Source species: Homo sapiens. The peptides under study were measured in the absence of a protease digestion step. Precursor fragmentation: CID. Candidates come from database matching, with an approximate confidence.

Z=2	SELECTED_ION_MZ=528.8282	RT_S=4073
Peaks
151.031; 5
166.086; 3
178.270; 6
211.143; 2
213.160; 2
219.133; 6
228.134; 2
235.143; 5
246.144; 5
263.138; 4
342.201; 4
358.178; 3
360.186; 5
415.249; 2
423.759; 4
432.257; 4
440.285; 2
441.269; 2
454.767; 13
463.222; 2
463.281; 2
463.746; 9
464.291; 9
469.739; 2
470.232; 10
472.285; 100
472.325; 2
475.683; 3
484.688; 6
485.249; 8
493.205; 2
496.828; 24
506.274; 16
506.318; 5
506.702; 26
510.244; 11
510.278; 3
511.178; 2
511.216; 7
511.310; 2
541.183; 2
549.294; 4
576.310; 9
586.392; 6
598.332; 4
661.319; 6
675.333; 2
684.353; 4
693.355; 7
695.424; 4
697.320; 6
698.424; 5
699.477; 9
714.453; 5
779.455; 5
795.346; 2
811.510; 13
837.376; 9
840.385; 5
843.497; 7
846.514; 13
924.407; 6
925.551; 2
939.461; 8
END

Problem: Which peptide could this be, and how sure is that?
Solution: LPM(+15.99)LKVLNL 99%

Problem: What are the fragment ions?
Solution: 472.29 = y(8)^2 | 496.83 = parent-CH4SO^2 | 846.51 = y(7) | 454.77 = b(8)-NH3^2 | 811.51 = b(7) | 699.48 = y(6) | 586.39 = y(5) | 246.14 = y(2) | 698.42 = b(6) | 342.20 = y(3)-NH3 | 423.76 = y(7)^2 | 358.18 = b(3) | 228.13 = y(2)-H2O | 463.28 = b(8)^2 | 925.55 = b(8) | 441.27 = y(4)-NH3 | 211.14 = b(2) | 415.25 = y(7)-NH3^2 | 440.29 = y(4)-H2O

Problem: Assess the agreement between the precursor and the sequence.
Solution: +0.5 ppm, based on a calculated m/z of 528.8279.

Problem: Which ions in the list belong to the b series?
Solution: b2, b3, b6, b7 and b8.